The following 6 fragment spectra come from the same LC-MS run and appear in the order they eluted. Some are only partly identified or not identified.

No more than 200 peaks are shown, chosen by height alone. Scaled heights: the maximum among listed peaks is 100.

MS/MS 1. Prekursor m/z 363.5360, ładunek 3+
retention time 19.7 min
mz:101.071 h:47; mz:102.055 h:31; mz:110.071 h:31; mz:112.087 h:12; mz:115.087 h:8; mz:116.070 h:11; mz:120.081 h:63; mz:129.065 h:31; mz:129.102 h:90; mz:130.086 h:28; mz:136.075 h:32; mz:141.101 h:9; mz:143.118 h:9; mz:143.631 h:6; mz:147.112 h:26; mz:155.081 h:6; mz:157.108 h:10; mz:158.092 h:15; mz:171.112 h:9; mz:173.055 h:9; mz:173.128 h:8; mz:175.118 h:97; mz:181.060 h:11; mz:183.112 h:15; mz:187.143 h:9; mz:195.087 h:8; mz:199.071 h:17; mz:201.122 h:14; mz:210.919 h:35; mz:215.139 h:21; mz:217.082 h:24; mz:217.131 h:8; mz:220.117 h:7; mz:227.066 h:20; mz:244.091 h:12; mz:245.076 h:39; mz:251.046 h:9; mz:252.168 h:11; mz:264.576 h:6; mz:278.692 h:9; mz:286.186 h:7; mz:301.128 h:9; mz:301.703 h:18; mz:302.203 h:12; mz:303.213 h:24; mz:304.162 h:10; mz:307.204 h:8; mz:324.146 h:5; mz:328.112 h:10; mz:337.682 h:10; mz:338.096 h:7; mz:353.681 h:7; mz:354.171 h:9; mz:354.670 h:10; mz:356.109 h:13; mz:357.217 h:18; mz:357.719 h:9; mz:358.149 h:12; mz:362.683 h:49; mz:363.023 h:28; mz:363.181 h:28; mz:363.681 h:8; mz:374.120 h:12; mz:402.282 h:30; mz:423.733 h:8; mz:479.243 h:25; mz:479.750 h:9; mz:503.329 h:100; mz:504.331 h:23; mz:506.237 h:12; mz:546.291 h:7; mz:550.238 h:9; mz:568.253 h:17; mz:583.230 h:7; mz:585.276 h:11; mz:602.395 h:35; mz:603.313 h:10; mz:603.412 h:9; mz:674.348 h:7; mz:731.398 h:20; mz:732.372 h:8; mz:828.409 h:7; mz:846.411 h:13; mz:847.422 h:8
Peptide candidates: {"IEDEVTVKR": "98%"}
Precursor mass error: -1.1 ppm
Interpreted peaks:
102.055 → immonium E
112.087 → immonium R-NH3
157.108 → y(1)-H2O
158.092 → y(1)-NH3
175.118 → y(1)
215.139 → a(2)
252.168 → y(4)^2
286.186 → y(2)-NH3
301.703 → y(5)^2
302.203 → y(5)^2 13C
303.213 → y(2)
356.109 → int EDE-H2O
357.217 → y(6)-H2O^2
357.719 → y(6)-H2O^2 13C
374.120 → int EDE
402.282 → y(3)
423.733 → y(7)^2
503.329 → y(4)
504.331 → y(4) 13C
602.395 → y(5)

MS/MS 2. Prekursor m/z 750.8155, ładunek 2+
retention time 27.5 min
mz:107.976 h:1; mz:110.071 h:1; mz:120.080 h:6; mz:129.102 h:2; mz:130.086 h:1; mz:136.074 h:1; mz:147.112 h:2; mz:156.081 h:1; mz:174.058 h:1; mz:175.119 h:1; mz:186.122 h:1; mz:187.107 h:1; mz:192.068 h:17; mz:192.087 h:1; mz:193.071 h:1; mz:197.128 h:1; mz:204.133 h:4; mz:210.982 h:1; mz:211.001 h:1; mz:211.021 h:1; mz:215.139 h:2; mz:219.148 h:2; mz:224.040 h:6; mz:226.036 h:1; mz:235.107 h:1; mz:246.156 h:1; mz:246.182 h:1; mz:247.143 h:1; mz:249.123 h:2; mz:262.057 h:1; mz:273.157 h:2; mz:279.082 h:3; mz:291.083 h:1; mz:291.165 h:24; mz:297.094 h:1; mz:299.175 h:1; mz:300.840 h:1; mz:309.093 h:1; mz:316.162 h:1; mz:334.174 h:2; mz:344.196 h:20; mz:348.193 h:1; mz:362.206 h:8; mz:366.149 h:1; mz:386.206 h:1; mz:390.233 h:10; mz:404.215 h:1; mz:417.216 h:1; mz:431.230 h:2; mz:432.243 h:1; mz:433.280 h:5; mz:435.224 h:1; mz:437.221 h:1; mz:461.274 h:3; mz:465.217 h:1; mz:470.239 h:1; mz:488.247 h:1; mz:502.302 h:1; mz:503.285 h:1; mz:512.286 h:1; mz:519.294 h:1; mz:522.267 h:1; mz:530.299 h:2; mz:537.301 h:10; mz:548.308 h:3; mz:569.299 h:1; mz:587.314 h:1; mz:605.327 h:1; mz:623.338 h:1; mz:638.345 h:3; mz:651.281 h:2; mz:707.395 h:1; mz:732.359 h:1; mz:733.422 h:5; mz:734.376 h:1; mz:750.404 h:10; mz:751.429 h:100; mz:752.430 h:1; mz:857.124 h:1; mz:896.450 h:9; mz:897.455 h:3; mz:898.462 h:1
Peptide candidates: no peptide assigned

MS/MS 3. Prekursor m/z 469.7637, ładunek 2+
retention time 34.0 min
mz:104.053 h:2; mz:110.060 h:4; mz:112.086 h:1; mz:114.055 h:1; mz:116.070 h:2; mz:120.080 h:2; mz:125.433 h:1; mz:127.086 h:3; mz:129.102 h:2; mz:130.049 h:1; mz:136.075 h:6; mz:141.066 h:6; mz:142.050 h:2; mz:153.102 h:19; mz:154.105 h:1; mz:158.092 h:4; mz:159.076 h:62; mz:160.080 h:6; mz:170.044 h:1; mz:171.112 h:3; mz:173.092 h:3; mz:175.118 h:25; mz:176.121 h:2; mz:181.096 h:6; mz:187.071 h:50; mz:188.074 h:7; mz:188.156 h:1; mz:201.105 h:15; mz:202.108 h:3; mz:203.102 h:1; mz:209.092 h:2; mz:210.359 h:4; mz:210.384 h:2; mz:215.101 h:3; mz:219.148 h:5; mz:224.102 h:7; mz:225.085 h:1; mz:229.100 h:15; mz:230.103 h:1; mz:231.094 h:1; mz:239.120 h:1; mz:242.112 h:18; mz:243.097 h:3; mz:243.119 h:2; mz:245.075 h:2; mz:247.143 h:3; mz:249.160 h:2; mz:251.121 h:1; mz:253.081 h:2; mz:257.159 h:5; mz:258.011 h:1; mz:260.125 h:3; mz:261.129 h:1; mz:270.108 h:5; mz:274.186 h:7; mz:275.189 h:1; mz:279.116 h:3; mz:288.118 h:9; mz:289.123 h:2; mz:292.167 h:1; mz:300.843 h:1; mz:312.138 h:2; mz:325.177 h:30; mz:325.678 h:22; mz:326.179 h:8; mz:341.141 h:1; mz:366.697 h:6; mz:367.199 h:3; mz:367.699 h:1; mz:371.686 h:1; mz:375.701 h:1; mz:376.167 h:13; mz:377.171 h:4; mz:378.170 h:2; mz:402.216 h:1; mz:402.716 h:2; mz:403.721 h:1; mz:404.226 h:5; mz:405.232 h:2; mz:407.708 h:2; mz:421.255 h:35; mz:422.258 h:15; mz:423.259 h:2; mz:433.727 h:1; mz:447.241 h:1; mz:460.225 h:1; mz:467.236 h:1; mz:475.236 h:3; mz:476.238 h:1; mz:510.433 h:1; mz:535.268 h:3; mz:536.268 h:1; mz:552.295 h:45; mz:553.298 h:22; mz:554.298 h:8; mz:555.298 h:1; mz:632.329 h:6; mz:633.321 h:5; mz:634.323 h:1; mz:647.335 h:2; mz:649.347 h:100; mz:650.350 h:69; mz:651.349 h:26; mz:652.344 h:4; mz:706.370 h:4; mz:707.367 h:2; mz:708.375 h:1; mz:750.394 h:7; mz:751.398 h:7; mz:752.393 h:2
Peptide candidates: no peptide assigned
A peptide near this m/z would explain some peaks: DATPMFVR, charge 2, m/z 468.73; its peaks: y(1) 175.118, b(2) 187.071, y(2) 274.186, b(3) 288.118, y(3) 421.255, y(4) 552.295, y(5) 649.347, y(6) 750.394

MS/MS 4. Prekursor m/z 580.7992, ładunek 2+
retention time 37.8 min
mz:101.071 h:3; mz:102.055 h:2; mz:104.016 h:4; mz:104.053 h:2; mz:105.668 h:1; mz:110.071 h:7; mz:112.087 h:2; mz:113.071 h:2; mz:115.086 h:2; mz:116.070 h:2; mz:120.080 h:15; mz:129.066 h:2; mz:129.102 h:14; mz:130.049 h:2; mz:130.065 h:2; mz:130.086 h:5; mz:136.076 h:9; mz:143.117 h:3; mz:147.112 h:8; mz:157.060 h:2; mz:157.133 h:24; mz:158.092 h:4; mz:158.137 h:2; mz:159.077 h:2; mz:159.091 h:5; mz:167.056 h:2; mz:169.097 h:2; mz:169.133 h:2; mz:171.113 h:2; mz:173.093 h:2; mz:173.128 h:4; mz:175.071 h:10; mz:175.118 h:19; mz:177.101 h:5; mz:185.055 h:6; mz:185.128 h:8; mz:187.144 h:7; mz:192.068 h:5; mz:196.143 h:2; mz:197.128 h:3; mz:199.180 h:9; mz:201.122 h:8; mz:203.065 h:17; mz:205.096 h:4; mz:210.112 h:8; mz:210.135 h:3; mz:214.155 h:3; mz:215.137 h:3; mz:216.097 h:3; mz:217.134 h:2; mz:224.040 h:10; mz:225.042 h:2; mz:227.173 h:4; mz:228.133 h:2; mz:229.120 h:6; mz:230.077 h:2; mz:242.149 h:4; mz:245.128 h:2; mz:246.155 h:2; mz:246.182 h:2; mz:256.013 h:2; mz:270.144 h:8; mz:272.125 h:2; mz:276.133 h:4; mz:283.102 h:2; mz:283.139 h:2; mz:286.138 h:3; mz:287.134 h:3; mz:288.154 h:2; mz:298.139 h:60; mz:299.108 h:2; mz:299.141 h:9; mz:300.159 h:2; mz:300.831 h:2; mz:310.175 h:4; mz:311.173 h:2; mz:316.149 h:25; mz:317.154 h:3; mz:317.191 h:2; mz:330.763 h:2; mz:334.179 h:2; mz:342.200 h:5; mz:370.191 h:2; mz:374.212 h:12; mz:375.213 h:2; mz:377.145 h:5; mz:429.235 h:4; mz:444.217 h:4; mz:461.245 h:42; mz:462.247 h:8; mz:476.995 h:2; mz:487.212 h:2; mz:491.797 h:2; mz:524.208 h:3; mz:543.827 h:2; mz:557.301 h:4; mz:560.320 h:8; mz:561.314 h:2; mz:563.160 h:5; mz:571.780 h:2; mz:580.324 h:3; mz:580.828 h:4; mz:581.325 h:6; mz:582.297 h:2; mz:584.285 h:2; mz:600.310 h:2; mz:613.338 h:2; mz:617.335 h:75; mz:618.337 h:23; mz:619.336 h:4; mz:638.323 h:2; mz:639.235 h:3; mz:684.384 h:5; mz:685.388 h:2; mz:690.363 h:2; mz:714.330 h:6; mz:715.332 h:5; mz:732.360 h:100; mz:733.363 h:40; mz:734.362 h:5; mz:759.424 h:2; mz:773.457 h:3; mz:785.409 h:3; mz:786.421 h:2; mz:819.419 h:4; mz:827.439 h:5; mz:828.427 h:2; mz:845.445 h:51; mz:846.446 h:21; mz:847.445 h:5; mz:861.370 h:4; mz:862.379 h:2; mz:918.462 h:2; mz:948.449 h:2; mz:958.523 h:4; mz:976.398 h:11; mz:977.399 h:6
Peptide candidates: {"DSLLDGVSGAAR": "99%"}
Precursor mass error: +0.5 ppm
Interpreted peaks:
101.071 → int GA-CO
112.087 → immonium R-NH3
129.066 → int GA
158.092 → y(1)-NH3
173.128 → int SL-CO
175.071 → a(2)
175.118 → y(1)
185.055 → b(2)-H2O
199.180 → int LL-CO
201.122 → int SL
203.065 → b(2)
216.097 → int SGA
227.173 → int LL
229.120 → int LD
246.155 → y(2)
272.125 → int DGV
286.138 → int LDG
287.134 → int SGAA
288.154 → a(3)
298.139 → b(3)-H2O
299.141 → b(3)-H2O 13C
316.149 → b(3)
317.154 → b(3) 13C
317.191 → y(3)
342.200 → int LLD
374.212 → y(4)
375.213 → y(4) 13C
429.235 → b(4)
444.217 → y(5)-NH3
461.245 → y(5)
462.247 → y(5) 13C
560.320 → y(6)
600.310 → y(7)-NH3
617.335 → y(7)
618.337 → y(7) 13C
619.336 → y(7) 13C2
732.360 → y(8)
733.363 → y(8) 13C
734.362 → y(8) 13C2
827.439 → y(9)-H2O
828.427 → y(9)-NH3
845.445 → y(9)
846.446 → y(9) 13C
847.445 → y(9) 13C2
958.523 → y(10)

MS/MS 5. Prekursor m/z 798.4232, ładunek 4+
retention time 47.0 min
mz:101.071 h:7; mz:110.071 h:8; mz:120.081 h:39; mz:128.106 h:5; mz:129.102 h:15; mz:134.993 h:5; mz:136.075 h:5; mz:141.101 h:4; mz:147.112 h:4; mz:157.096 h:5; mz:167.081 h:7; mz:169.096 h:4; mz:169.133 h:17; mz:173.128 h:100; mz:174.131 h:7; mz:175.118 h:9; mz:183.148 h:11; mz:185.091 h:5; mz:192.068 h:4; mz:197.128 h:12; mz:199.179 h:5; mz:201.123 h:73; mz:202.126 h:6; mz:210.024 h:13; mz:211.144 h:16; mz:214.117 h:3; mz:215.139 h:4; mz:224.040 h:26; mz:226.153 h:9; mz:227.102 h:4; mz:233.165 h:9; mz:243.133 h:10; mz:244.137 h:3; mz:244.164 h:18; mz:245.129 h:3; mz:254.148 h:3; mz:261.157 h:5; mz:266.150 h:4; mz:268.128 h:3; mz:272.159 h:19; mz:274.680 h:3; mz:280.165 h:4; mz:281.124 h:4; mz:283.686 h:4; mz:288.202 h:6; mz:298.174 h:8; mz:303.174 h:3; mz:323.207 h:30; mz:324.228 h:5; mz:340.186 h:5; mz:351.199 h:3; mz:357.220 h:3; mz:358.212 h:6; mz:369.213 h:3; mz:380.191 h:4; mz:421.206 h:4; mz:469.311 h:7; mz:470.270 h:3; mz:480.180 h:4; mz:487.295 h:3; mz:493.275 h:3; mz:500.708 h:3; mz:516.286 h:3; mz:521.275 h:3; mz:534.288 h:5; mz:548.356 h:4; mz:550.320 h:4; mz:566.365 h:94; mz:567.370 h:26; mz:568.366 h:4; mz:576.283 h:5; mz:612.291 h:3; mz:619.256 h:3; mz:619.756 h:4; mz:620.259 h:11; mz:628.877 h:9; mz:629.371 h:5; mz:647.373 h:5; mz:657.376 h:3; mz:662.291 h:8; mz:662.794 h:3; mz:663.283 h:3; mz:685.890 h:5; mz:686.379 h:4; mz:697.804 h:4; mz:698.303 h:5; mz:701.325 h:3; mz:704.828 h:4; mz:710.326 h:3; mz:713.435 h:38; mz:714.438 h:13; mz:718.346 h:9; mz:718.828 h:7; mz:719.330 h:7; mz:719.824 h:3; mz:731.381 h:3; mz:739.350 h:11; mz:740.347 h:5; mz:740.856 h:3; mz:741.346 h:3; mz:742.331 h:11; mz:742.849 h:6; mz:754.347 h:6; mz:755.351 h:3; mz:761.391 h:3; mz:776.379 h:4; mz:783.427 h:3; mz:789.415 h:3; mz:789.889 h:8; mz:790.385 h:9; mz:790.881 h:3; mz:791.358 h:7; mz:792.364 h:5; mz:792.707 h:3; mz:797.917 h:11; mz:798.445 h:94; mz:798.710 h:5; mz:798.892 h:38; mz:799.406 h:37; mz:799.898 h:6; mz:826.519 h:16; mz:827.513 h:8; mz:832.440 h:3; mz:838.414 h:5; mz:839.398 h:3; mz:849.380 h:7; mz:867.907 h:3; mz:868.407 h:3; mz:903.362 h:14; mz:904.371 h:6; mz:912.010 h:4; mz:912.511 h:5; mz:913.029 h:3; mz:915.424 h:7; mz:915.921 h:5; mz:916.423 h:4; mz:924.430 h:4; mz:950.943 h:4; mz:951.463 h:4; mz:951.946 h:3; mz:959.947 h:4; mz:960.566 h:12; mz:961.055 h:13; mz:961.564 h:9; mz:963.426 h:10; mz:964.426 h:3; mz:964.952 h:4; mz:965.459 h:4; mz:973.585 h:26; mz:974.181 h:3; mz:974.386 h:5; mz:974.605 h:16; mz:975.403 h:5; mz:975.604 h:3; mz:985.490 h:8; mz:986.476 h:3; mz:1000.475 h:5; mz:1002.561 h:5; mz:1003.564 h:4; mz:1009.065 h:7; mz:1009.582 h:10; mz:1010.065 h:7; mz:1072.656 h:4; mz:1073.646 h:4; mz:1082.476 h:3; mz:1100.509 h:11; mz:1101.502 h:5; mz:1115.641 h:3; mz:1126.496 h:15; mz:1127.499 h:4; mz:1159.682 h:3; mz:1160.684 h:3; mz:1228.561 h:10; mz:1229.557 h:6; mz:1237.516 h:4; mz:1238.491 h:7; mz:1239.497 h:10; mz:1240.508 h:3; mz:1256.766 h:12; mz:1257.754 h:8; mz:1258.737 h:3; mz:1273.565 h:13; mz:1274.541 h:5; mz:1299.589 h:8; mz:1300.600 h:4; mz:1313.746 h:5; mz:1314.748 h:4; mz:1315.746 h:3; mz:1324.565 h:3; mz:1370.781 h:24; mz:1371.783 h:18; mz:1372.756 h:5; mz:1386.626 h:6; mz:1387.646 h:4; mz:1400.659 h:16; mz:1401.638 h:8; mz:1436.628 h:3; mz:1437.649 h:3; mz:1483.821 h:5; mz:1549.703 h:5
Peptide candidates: no peptide assigned

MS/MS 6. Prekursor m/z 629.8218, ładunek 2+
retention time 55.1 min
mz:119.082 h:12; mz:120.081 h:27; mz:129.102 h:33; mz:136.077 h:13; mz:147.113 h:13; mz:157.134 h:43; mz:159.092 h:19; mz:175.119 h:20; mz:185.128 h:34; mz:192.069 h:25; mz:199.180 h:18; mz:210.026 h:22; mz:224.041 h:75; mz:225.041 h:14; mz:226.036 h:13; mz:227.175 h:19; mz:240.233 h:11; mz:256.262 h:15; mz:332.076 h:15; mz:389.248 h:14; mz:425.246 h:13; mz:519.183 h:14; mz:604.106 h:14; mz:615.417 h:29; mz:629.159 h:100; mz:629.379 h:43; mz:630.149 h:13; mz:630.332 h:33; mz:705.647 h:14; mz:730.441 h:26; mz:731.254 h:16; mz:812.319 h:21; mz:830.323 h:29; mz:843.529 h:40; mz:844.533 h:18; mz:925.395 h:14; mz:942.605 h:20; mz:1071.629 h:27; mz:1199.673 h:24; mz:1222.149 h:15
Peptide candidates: no peptide assigned
A peptide near this m/z would explain some peaks: LANTTSVQEVLDLLGGKK, charge 3, m/z 629.36; its peaks: y(1) 147.113, b(2) 185.128, y(4) 389.248, y(6) 615.417, y(7) 730.441, y(8) 843.529, y(9) 942.605

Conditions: Digested with trypsin. The peptides were measured on Q Exactive HF.